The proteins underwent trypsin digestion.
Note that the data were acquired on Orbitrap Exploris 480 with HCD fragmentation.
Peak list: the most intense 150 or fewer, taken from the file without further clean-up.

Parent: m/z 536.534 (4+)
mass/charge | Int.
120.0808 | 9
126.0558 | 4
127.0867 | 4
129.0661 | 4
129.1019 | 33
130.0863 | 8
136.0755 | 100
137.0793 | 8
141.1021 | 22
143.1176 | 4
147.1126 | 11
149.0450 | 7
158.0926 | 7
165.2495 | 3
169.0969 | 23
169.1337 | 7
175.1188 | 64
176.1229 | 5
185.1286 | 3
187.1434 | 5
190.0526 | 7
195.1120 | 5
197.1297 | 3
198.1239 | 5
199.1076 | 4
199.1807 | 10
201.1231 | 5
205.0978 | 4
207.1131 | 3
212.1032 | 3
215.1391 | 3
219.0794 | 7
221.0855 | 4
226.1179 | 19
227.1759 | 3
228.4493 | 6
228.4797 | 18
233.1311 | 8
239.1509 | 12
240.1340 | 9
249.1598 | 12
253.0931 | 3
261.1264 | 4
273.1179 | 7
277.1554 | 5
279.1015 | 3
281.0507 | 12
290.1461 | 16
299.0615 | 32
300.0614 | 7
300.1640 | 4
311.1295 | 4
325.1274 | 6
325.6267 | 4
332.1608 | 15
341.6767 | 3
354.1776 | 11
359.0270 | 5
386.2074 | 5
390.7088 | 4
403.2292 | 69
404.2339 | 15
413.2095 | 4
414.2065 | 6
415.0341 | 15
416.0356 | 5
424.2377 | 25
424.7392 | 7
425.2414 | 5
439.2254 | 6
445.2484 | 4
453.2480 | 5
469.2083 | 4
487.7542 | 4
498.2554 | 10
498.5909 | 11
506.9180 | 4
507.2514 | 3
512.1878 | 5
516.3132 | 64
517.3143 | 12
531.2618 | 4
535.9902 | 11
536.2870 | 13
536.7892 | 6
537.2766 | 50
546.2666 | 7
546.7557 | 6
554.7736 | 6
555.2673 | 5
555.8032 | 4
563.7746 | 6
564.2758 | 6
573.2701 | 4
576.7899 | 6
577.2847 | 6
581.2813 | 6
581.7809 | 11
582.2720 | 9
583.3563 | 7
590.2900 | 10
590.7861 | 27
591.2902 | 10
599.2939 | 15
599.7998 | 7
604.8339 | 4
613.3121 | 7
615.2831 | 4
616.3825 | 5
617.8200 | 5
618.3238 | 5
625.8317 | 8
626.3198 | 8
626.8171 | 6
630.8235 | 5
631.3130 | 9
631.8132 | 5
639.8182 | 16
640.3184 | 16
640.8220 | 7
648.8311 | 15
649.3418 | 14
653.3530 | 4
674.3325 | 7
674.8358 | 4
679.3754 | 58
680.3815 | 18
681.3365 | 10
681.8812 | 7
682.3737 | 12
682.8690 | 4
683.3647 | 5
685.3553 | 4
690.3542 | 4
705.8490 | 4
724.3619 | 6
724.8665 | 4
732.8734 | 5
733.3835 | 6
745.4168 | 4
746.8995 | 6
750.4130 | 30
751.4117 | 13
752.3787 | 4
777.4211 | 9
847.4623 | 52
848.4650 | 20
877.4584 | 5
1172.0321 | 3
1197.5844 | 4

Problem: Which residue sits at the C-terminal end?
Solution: The residue is arginine (R).

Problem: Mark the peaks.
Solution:
m/z 136.08: imm(Y)
m/z 403.23: y3
m/z 516.31: y4
m/z 175.12: y1
m/z 679.38: y5
m/z 847.46: y7
m/z 750.41: y6
m/z 590.79: b11-NH3++
m/z 424.24: y7++
m/z 169.10: int. PA
m/z 141.10: int. PA-CO
m/z 848.47: y7 isotope
m/z 226.12: int. PQ
m/z 680.38: y5 isotope
m/z 290.15: y2
m/z 639.82: b12-H2O++
m/z 640.32: b12-H2O++ isotope
m/z 648.83: b12++
m/z 404.23: y3 isotope
m/z 332.16: int. PAY
m/z 599.29: b11++
m/z 751.41: y6 isotope
m/z 249.16: int. YL-CO
m/z 517.31: y4 isotope
m/z 239.15: b2-H2O
m/z 354.18: b3-NH3
m/z 590.29: b11-H2O++
m/z 591.29: b11-NH3++ isotope
m/z 199.18: int. LL-CO
m/z 240.13: b2-NH3
m/z 120.08: b2-H2O++
m/z 137.08: imm(Y) isotope
m/z 169.13: int. VP-CO
m/z 273.12: y2-NH3
m/z 599.80: b11++ isotope
m/z 640.82: b12-H2O++ 2nd isotope
m/z 424.74: y7++ isotope
m/z 158.09: y1-NH3
m/z 554.77: b10-H2O++
m/z 724.36: b14-NH3++
m/z 563.77: b10++
m/z 733.38: y6-NH3
m/z 564.28: b10++ isotope
m/z 198.12: int. PQ-CO
m/z 386.21: y3-NH3
m/z 453.25: int. PQGAV
m/z 732.87: b14++
m/z 176.12: y1 isotope
m/z 277.16: int. YL
m/z 555.27: b10-NH3++
m/z 425.24: y7++ 2nd isotope
m/z 724.87: b14-NH3++ isotope
m/z 129.07: int. GA
m/z 1197.58: b11
m/z 199.11: int. TP
m/z 469.21: b4-NH3
m/z 227.18: int. LL
m/z 197.13: int. VP

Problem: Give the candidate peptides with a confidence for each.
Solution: QKNDEKTPQGAVPAYLLDR [99%]